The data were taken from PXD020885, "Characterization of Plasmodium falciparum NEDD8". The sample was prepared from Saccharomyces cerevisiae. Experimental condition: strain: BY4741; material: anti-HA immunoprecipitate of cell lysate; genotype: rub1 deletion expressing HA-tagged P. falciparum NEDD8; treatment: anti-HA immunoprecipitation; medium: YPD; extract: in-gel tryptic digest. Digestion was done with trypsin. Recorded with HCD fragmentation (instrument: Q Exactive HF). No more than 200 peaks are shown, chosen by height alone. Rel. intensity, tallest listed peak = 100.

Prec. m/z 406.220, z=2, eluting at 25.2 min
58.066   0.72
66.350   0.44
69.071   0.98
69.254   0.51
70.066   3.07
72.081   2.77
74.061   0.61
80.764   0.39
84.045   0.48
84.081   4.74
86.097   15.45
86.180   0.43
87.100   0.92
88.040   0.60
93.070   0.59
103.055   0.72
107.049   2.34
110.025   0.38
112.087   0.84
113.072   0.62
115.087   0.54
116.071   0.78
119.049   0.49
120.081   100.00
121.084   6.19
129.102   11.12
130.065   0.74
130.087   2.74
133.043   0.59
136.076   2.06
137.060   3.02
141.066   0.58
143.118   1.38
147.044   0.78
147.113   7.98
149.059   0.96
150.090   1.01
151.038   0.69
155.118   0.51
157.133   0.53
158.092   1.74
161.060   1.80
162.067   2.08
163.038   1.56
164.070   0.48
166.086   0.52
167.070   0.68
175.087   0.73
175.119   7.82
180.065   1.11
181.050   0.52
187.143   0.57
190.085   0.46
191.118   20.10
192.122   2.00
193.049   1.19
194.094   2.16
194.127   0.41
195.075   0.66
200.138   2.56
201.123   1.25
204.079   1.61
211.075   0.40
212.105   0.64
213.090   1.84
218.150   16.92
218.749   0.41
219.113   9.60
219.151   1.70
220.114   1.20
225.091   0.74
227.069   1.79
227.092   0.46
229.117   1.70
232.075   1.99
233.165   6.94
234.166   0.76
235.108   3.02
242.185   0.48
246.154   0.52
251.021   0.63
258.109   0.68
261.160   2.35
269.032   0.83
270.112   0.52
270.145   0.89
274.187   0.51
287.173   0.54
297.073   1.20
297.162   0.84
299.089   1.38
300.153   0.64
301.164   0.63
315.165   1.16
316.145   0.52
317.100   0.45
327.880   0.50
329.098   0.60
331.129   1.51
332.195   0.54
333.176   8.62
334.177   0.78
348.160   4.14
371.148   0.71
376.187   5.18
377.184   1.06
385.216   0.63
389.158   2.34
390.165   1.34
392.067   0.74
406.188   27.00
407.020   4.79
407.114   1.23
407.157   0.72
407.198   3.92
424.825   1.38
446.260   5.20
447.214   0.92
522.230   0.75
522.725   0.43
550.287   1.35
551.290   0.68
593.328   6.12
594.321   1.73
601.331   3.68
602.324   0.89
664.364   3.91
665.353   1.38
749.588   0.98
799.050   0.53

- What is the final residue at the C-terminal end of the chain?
  K, that is, lysine.

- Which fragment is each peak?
  147.113 (y1+ +K); 218.150 (y2+ +A); 333.176 (y3+ +D); 446.260 (y4+ +L); 593.328 (y5+ +F); 664.364 (y6+ +A); 219.113 (b2+ +FA); 129.102 (y1-H2O+); 130.087 (y1-NH3+); 200.138 (y2-H2O+); 201.123 (y2-NH3+); 315.165 (y3-H2O+); 191.118 (a2+); 229.117 (internal LD); 233.165 (internal FL-CO); 261.160 (internal FL); 300.153 (internal LDA); 332.195 (internal AFL); 376.187 (internal FLD); 84.081 (immonium K-NH3); 86.097 (immonium L/I); 88.040 (immonium D); 120.081 (immonium F); 87.100 (immonium L/I iso1); 121.084 (immonium F iso1); 192.122 (a2+ iso1); 219.151 (y2+ iso1); 220.114 (b2+ iso1); 234.166 (internal FL-CO iso1); 334.177 (y3+ iso1)

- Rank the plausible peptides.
  FAFLDAK
Assignment confidence: 99%

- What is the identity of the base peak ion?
  The m/z 120.081 peak is immonium F, meaning the immonium ion of phenylalanine.

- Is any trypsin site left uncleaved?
  Count: 0.

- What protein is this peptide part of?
  Glycerol-3-phosphate dehydrogenase, mitochondrial (GUT2, P32191), residues 603 to 609.